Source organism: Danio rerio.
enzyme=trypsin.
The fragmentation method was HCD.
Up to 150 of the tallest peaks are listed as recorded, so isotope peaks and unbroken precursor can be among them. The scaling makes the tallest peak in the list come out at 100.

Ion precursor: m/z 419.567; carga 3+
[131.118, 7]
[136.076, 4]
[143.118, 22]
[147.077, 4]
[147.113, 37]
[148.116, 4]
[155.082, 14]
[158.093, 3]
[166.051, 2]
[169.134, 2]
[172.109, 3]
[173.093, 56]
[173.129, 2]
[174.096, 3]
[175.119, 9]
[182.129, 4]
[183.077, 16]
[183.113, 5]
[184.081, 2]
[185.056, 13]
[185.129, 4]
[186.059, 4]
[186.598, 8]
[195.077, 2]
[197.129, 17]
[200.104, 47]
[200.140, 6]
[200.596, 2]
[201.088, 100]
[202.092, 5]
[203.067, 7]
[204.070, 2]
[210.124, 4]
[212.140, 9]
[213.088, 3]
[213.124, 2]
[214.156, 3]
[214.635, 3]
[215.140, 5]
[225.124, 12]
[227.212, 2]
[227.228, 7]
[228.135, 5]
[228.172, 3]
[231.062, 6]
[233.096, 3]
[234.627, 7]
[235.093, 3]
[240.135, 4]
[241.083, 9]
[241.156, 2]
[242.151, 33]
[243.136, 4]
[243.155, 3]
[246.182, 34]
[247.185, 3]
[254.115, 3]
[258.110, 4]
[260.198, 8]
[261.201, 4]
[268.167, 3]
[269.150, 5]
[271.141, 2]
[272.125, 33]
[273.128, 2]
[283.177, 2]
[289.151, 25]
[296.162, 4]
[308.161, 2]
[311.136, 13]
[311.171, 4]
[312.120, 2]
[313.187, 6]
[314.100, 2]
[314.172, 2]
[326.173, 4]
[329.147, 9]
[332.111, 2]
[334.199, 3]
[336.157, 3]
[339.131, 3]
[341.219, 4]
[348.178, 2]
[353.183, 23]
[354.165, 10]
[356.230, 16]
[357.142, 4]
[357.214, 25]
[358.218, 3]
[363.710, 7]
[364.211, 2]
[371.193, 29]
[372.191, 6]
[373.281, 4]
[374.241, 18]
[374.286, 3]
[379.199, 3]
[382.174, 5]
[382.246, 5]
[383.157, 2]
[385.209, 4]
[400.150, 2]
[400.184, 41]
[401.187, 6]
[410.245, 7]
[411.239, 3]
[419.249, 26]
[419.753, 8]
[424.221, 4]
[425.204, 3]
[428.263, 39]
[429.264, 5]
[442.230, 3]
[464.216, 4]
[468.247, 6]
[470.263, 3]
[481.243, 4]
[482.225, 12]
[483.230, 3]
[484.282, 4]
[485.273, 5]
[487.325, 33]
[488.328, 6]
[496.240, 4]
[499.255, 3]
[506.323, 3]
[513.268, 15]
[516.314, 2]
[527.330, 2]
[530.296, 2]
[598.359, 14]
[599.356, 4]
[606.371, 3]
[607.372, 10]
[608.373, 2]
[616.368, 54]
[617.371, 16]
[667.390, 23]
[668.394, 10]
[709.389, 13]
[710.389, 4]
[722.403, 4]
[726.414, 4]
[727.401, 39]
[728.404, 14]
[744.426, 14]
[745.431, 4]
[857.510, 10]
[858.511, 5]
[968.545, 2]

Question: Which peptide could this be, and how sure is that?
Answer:
- AEAQLQELQVK - secure, 99%

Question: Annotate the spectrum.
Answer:
201.088,b2
173.093,a2
616.368,y5
200.104,internal AQ
400.184,b4
727.401,y6-NH3
147.113,y1
246.182,y2
272.125,b3
242.151,internal QL
487.325,y4
371.193,internal LQE
357.214,y3-NH3
353.183,internal LQE-H2O
374.241,y3
183.077,b2-H2O
356.230,y3-H2O
617.371,y5 isotope
513.268,b5
744.426,y6
728.404,y6-NH3 isotope
598.359,y5-H2O
311.136,internal EAQ-H2O
225.124,internal EL-H2O
857.510,y7
329.147,internal EAQ
363.710,y6-H2O++
488.328,y4 isotope
313.187,internal AQL
401.187,b4 isotope
200.140,internal QV-CO
372.191,a4
382.174,b4-H2O
215.140,internal EL-CO
485.273,a5
858.511,y7 isotope
202.092,b2 isotope
228.135,internal QV
258.110,internal QE
496.240,b5-NH3
745.431,y6 isotope
148.116,y1 isotope
726.414,y6-H2O
484.282,y8-H2O++
341.219,internal LQV
243.136,internal EL
358.218,y3-NH3 isotope
214.156,internal QL-CO
254.115,b3-H2O
174.096,a2 isotope
499.255,internal QLQE
442.230,internal EAQL
247.185,y2 isotope
243.155,internal QL isotope
228.172,y2-H2O
172.109,internal AQ-CO
470.263,internal ELQV
273.128,b3 isotope
383.157,b4-NH3
184.081,b2-H2O isotope
968.545,y8-NH3
364.211,y6-H2O++ isotope

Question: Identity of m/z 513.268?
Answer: Assignment for m/z 513.268: b5, i.e. the first 5 residues (AEAQL), charge 1+.

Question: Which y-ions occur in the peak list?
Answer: y1, y2, y3, y4, y5, y6 and y7.

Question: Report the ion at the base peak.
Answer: You are looking at b2 at m/z 201.088, which corresponds to the first 2 residues (AE), charge 1+.

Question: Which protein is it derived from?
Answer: Myosin-9 isoform X1 (myh9b, A0AC58J082), residues 1253 to 1263.